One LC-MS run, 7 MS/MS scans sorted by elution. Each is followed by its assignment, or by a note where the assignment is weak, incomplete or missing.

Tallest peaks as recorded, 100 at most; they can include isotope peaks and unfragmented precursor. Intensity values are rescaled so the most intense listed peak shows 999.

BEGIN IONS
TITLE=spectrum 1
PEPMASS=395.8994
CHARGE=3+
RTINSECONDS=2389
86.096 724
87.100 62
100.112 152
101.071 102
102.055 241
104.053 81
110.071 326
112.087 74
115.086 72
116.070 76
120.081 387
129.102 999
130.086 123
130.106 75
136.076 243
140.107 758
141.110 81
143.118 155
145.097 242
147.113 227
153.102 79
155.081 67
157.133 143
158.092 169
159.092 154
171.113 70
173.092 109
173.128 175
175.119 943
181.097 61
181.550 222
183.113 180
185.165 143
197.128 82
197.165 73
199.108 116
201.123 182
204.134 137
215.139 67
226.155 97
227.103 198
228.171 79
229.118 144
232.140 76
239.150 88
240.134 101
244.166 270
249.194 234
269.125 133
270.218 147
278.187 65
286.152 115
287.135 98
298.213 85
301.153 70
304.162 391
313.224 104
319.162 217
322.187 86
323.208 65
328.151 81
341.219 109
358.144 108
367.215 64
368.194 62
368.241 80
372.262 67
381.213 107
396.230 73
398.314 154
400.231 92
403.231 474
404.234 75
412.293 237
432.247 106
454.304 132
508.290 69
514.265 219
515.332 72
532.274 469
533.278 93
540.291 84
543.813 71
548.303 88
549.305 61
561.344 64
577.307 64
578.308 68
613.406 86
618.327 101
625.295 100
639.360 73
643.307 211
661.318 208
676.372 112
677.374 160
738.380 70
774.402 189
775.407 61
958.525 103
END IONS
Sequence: VKK[+56.0262]LEEVER (prob. 90%)
Assigned peaks: 175.119 is y1; 86.096 is immonium L/I; 403.231 is y3; 532.274 is y4; 304.162 is y2; 102.055 is immonium E; 412.293 is b3; 514.265 is y4-H2O; 643.307 is y5-H2O; 661.318 is y5; 774.402 is y6; 158.092 is y1-NH3; 286.152 is y2-H2O; 958.525 is y7; 287.135 is y2-NH3; 533.278 is y4 isotope; 228.171 is b2; 404.234 is y3 isotope; 112.087 is immonium R-NH3; 543.813 is y8++; 87.100 is immonium L/I isotope; 775.407 is y6 isotope

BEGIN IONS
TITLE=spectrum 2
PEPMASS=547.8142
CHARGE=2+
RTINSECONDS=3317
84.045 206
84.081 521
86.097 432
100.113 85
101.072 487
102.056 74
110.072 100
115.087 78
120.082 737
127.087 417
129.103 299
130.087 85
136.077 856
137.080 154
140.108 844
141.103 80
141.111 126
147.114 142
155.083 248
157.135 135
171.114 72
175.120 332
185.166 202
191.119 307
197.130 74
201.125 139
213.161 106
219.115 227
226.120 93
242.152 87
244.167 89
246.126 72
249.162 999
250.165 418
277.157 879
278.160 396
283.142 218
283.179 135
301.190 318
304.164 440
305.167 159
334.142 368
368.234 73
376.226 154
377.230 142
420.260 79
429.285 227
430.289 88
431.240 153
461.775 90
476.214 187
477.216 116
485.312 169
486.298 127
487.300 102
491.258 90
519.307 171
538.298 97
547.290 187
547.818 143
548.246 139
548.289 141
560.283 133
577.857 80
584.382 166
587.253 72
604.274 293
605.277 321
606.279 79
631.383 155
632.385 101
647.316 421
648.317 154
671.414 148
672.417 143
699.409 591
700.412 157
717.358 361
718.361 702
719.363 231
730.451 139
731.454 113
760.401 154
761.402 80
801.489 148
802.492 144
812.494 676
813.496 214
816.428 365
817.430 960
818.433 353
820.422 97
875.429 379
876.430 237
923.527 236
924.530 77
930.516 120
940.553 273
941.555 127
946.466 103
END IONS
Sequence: GPQIDVK[+56.0262]GPK (prob. 45%) / GPQLDVK[+56.0262]GPK (prob. 45%)
Assigned peaks for the leading candidate: 812.494 is y7; 699.409 is y6; 84.081 is immonium K-NH3; 101.072 is immonium Q; 86.097 is immonium L/I; 127.087 is a2; 301.190 is y3; 129.103 is y1-H2O; 940.553 is y8; 155.083 is b2; 923.527 is y8-NH3; 283.142 is b3; 813.496 is y7 isotope; 84.045 is immonium Q-NH3; 519.307 is y9++; 485.312 is y4; 584.382 is y5; 700.412 is y6 isotope; 547.818 is precursor++; 147.114 is y1; 283.179 is y3-H2O; 941.555 is y8 isotope; 930.516 is b9-H2O; 461.775 is y8-H2O++; 244.167 is y2; 130.087 is y1-NH3; 924.530 is y8-NH3 isotope

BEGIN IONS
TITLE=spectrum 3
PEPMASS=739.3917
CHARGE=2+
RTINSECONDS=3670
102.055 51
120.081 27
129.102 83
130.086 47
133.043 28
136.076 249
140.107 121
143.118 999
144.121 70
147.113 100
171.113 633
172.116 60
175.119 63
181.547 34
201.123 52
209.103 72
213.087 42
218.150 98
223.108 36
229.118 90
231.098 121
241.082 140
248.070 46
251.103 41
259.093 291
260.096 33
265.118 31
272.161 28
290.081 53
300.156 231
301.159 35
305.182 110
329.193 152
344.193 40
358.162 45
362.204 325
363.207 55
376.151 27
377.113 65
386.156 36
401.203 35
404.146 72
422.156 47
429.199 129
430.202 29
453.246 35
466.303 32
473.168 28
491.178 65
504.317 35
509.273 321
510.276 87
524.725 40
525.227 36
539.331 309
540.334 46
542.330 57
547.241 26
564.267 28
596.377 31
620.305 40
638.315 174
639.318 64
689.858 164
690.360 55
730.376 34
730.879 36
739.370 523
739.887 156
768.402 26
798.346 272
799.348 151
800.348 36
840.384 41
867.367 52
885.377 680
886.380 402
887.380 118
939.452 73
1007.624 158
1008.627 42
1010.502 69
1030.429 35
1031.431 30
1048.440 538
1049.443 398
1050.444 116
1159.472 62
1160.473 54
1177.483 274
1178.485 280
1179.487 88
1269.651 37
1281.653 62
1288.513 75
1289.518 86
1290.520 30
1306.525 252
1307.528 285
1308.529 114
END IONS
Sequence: VPSK[+56.0262]NQNDPLPGR (prob. 40%) / none of these (prob. 60%)
Assigned peaks: 539.331 is y5; 689.858 is y12++; 329.193 is y3; 939.452 is b8; 1010.502 is y9; 175.119 is y1; 1281.653 is y11; 690.360 is y12++ isotope; 540.334 is y5 isotope; 730.879 is precursor-NH3++; 768.402 is y7

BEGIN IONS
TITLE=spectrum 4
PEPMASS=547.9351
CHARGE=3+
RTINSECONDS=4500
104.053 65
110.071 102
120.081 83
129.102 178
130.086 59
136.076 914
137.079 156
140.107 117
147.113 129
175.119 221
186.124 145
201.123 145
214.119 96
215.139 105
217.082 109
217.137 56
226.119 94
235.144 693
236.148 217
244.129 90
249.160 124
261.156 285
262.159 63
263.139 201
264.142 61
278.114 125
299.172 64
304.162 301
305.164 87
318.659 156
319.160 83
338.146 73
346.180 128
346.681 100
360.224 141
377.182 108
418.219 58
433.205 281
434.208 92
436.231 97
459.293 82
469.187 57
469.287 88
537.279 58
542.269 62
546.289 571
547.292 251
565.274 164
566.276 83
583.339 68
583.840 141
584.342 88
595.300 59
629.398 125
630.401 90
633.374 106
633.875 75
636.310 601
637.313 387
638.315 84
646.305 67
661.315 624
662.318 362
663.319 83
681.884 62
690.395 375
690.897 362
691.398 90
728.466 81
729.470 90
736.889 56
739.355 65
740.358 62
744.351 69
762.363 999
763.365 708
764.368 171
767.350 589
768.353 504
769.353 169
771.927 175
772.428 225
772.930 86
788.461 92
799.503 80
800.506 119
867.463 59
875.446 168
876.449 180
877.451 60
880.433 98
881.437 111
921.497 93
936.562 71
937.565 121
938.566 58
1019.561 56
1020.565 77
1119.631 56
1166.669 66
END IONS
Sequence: NK[+56.0262]HEAMITDLEER (prob. 90%)
Assigned peaks: 762.363 is y6; 763.365 is y6 isotope; 661.315 is y5; 636.310 is b5; 767.350 is b6; 546.289 is y4; 768.353 is b6 isotope; 637.313 is b5 isotope; 662.318 is y5 isotope; 304.162 is y2; 433.205 is y3; 547.292 is y4 isotope; 175.119 is y1; 876.449 is y7 isotope; 764.368 is y6 2nd isotope; 769.353 is b6 2nd isotope; 875.446 is y7; 565.274 is b4; 318.659 is b5++; 346.180 is int(MIT); 881.437 is b7 isotope; 110.071 is immonium H; 880.433 is b7; 436.231 is b3; 434.208 is y3 isotope; 305.164 is y2 isotope; 638.315 is b5 2nd isotope; 319.160 is b5++ isotope; 663.319 is y5 2nd isotope; 566.276 is b4 isotope; 338.146 is int(HEA); 744.351 is y6-H2O; 739.355 is a6; 104.053 is immonium M; 299.172 is b2; 740.358 is a6 isotope; 877.451 is y7 2nd isotope; 418.219 is b3-H2O; 537.279 is a4; 469.187 is int(HEAM)

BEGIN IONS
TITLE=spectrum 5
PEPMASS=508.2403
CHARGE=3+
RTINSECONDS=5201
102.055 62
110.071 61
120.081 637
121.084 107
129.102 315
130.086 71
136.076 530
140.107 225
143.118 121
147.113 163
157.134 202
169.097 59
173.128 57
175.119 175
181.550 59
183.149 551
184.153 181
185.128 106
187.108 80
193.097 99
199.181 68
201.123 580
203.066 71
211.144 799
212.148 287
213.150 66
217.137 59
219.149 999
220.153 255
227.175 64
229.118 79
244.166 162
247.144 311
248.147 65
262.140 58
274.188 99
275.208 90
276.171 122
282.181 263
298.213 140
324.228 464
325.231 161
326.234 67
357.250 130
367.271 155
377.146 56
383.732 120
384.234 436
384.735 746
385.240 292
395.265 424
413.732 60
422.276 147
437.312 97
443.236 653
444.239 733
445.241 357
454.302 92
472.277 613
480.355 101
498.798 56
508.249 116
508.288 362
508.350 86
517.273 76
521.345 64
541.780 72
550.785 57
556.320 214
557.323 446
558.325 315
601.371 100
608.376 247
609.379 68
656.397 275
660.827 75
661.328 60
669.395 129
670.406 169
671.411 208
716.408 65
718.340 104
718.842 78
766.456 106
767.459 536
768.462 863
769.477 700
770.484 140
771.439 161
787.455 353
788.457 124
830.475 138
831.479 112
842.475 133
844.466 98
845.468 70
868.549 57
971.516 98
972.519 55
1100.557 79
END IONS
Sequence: SN[+0.9840]GYEEAYSVFKK (prob. 90%)
Assigned peaks: 120.081 is immonium F; 136.076 is immonium Y; 129.102 is y1-H2O; 608.376 is y5; 147.113 is y1; 771.439 is y6; 422.276 is y3; 842.475 is y7; 121.084 is immonium F isotope; 718.340 is y12++; 971.516 is y8; 275.208 is y2; 1100.557 is y9; 718.842 is y12++ isotope; 660.827 is y11++; 541.780 is y9-H2O++; 203.066 is b2; 130.086 is y1-NH3; 609.379 is y5 isotope; 521.345 is y4; 102.055 is immonium E; 661.328 is y11++ isotope; 550.785 is y9++; 972.519 is y8 isotope

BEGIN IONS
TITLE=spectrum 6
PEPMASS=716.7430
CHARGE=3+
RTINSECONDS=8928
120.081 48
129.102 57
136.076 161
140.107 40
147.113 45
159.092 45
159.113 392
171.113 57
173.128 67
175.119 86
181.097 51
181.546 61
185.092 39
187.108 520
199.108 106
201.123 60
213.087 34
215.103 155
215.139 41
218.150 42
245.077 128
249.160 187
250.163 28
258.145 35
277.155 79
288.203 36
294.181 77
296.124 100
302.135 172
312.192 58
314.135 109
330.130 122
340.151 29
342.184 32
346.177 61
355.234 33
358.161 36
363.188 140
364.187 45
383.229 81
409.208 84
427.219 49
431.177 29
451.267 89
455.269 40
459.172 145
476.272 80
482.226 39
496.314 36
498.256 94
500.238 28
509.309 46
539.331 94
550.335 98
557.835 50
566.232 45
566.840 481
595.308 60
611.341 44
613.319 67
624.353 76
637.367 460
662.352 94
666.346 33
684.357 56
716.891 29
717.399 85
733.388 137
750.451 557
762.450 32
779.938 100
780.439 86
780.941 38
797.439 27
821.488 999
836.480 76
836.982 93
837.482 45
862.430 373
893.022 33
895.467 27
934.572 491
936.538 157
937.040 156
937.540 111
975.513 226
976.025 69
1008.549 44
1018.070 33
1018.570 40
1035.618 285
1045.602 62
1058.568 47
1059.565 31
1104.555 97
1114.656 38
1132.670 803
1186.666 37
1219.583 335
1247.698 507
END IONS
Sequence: LYSILGTTLKDEGK[+56.0262]LLEAK (prob. 35%) / none of these (prob. 65%)
Assigned peaks: 249.160 is a2; 136.076 is immonium Y; 936.538 is y17++; 937.040 is y17++ isotope; 937.540 is y17++ 2nd isotope; 779.938 is y14++; 836.982 is y15++ isotope; 780.439 is y14++ isotope; 277.155 is b2; 836.480 is y15++; 346.177 is b3-H2O; 201.123 is y2-NH3; 129.102 is y1-H2O; 1058.568 is y9; 147.113 is y1; 837.482 is y15++ 2nd isotope; 364.187 is b3; 218.150 is y2; 1018.570 is y18++ isotope; 780.941 is y14++ 2nd isotope; 1186.666 is y10; 1018.070 is y18++; 893.022 is y16++; 1059.565 is y9 isotope; 250.163 is a2 isotope

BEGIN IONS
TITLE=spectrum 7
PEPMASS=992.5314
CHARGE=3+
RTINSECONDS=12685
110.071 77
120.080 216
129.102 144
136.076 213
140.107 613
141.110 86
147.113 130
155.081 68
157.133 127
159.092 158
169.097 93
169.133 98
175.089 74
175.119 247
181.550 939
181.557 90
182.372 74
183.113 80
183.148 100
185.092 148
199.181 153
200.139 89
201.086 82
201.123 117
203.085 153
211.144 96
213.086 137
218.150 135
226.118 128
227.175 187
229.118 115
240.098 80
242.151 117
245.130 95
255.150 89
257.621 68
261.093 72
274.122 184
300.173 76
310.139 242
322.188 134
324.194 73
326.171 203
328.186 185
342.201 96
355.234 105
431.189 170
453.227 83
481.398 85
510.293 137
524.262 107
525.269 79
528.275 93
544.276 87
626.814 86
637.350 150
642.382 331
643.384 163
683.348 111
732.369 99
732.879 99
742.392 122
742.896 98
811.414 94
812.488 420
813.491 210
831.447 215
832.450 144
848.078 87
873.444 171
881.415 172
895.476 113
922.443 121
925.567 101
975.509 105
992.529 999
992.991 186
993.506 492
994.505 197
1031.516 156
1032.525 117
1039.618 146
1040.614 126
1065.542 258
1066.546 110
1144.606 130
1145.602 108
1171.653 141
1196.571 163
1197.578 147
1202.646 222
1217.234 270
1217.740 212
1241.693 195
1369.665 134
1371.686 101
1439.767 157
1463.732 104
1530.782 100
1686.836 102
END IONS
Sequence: LLDPPDPLGKDWC[+57.0215]LLAMNLGLPDLVAK isolated at M+1 (prob. 90%)
Assigned peaks: 812.488 is y8; 642.382 is y6; 813.491 is y8 isotope; 1241.693 is y12; 227.175 is b2; 643.384 is y6 isotope; 159.092 is immonium W; 199.181 is a2; 1039.618 is y10; 129.102 is y1-H2O; 218.150 is y2; 147.113 is y1; 1040.614 is y10 isotope; 201.123 is y2-NH3; 925.567 is y9; 342.201 is b3; 200.139 is y2-H2O; 324.194 is b3-H2O

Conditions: The study's record names Escherichia coli and Homo sapiens. Recorded for this sample: strain: A549; material: cells; treatment: 4% formaldehyde fixation; dose: 1 mM labeling reagent; time: 30 min labeling; medium: Ham's F-12K with 10% FBS. Protease for the digest: trypsin. Recorded with HCD fragmentation (instrument: Orbitrap Eclipse).